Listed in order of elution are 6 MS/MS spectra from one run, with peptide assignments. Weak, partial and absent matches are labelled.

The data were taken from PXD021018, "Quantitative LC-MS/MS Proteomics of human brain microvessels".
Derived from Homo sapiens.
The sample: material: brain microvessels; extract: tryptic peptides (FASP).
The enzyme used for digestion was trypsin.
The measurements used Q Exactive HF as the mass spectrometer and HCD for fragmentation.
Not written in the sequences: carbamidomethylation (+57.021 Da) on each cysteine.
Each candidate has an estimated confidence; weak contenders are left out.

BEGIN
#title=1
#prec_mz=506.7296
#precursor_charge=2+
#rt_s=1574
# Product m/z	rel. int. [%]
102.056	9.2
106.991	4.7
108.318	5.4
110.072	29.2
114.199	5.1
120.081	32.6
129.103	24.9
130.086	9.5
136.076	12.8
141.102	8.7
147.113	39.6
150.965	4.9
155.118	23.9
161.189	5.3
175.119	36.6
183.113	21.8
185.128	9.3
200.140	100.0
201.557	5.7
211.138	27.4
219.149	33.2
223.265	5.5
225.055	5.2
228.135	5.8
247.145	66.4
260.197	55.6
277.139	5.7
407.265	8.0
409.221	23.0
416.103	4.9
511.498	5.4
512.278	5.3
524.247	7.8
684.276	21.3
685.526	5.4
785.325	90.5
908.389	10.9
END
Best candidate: NITCDSFR
How sure: 99%
Fragment ions: 120.081 -> Imm-F | 175.119 -> y1 | 200.140 -> a2 | 228.135 -> b2 | 409.221 -> y3 | 524.247 -> y4 | 684.276 -> y5 | 785.325 -> y6

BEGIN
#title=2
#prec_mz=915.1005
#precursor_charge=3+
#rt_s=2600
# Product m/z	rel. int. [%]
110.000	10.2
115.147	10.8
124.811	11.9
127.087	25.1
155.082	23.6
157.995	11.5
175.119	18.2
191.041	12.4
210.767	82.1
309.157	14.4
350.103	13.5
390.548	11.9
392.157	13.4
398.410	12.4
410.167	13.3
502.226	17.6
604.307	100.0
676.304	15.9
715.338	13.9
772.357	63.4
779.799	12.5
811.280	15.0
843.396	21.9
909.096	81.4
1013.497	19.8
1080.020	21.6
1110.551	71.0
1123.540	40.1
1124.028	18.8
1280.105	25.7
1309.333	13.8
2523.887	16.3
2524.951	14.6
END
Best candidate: QGPSGASGERGPP[+15.9949]GPMGPPGLAGPP[+15.9949]GESGR
How sure: 30%
Fragment ions: 127.087 -> internal-GP-CO | 155.082 -> internal-GP | 175.119 -> y1 | 309.157 -> internal-GPPG | 410.167 -> b5-NH3 | 604.307 -> y13++ | 715.338 -> y7 | 772.357 -> y8 | 843.396 -> y9 | 909.096 -> precursor-H2O+++ | 1013.497 -> y11 | 1080.020 -> y23++ | 1110.551 -> y12 | 1123.540 -> y24++

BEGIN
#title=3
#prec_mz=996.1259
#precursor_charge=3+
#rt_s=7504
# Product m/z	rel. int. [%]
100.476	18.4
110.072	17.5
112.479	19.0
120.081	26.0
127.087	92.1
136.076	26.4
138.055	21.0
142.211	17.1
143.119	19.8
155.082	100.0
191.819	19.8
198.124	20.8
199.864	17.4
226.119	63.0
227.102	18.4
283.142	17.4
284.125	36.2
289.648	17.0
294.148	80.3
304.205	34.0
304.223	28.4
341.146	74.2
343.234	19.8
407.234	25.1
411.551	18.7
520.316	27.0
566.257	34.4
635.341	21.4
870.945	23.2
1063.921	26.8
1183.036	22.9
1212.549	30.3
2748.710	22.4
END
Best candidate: GPEGPQGPP[+15.9949]GHQGPP[+15.9949]GP[+15.9949]DECEILDIIM[+15.9949]K
How sure: 15%
Not ruled out: GPEGPQGPP[+15.9949]GHQGP[+15.9949]P[+15.9949]GPDECEILDIIM[+15.9949]K 15%
The fragments leave the site open.
Fragment ions (top candidate): 110.072 -> Imm-H | 127.087 -> a2 | 155.082 -> b2 | 198.124 -> internal-PQ-CO | 226.119 -> internal-PQ | 227.102 -> internal-PE | 283.142 -> internal-GPQ | 284.125 -> b3 | 294.148 -> y2 | 341.146 -> b4 | 343.234 -> y3-CH4SO | 407.234 -> y3 | 520.316 -> y4 | 566.257 -> b6 | 635.341 -> y5 | 1212.549 -> b13

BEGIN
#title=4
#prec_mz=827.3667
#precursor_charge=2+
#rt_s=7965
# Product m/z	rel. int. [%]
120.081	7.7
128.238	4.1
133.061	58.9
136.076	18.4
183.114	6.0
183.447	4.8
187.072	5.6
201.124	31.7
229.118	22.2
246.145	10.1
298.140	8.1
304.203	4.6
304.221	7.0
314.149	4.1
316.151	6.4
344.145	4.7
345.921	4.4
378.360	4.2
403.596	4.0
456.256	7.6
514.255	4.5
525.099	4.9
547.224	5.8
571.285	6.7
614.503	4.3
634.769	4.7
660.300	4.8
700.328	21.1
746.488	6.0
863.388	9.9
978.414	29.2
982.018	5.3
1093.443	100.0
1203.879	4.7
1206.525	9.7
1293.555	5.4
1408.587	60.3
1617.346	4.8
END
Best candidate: DALRDEYDDLSDLN
How sure: 99%
Fragment ions: 133.061 -> y1 | 136.076 -> Imm-Y | 183.114 -> internal-LS-H2O | 187.072 -> b2 | 201.124 -> internal-LS | 229.118 -> y2-NH3 | 246.145 -> y2 | 298.140 -> internal-DLS-H2O | 316.151 -> internal-DLS | 344.145 -> y3-NH3 | 456.256 -> b4 | 547.224 -> b9++ | 571.285 -> b5 | 700.328 -> b6 | 863.388 -> b7 | 978.414 -> b8 | 1093.443 -> b9 | 1206.525 -> b10 | 1293.555 -> b11 | 1408.587 -> b12

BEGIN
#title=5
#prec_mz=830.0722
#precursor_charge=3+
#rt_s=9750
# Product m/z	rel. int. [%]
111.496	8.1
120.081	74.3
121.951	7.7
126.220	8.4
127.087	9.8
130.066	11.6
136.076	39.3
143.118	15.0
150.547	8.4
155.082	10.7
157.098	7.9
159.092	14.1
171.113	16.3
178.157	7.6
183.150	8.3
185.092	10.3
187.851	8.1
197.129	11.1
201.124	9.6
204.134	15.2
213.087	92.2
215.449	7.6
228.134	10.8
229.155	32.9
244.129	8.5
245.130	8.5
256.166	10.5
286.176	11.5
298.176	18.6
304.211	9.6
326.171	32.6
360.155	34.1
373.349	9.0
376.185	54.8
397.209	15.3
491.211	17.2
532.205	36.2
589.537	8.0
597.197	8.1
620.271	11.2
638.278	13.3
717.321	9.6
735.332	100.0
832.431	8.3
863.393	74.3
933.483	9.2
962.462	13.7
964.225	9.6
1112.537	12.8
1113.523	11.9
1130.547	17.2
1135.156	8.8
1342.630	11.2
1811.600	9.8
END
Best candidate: AVLGDLNQDGFPDIAVGAPFDGDGK
How sure: 90%
Fragment ions: 120.081 -> Imm-F | 143.118 -> a2 | 157.098 -> internal-VG | 171.113 -> b2 | 185.092 -> internal-PD-CO | 204.134 -> y2 | 213.087 -> internal-PD | 228.134 -> internal-LN | 245.130 -> internal-FP | 326.171 -> internal-PDI | 360.155 -> internal-FPD | 376.185 -> y4 | 397.209 -> internal-PDIA | 491.211 -> y5 | 532.205 -> internal-PFDGD | 620.271 -> y6-H2O | 638.278 -> y6 | 717.321 -> y7-H2O | 735.332 -> y7 | 863.393 -> y9 | 962.462 -> y10 | 1112.537 -> b11-H2O | 1113.523 -> b11-NH3 | 1130.547 -> b11 | 1342.630 -> b13

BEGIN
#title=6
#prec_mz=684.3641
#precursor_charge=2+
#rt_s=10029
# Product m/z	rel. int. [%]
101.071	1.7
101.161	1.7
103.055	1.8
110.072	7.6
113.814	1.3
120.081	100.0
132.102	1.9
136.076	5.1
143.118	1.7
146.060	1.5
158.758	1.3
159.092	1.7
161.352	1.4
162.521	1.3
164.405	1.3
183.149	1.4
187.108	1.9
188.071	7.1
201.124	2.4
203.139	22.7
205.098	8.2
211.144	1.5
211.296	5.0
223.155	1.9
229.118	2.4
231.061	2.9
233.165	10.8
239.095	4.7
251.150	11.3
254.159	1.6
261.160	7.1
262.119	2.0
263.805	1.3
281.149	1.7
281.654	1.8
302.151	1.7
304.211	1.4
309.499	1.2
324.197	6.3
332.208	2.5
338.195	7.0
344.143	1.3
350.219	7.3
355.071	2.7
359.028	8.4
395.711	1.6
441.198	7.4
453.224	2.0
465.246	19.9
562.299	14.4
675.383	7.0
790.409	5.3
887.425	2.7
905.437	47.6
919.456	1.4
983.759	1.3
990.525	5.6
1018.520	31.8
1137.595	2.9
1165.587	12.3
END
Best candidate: HLVDPIDDLFLA
How sure: 99%
Fragment ions: 110.072 -> Imm-H | 120.081 -> Imm-F | 183.149 -> internal-PI-CO | 201.124 -> internal-ID-CO | 203.139 -> y2 | 211.144 -> internal-PI | 223.155 -> a2 | 229.118 -> internal-ID | 231.061 -> internal-DD | 233.165 -> internal-LF-CO | 251.150 -> b2 | 261.160 -> internal-LF | 332.208 -> b3-H2O | 338.195 -> b6++ | 344.143 -> internal-IDD | 350.219 -> b3 | 395.711 -> b7++ | 441.198 -> internal-DPID | 453.224 -> b8++ | 465.246 -> b4 | 562.299 -> b5 | 675.383 -> b6 | 790.409 -> b7 | 887.425 -> b8-H2O | 905.437 -> b8 | 990.525 -> a9 | 1018.520 -> b9 | 1137.595 -> a10 | 1165.587 -> b10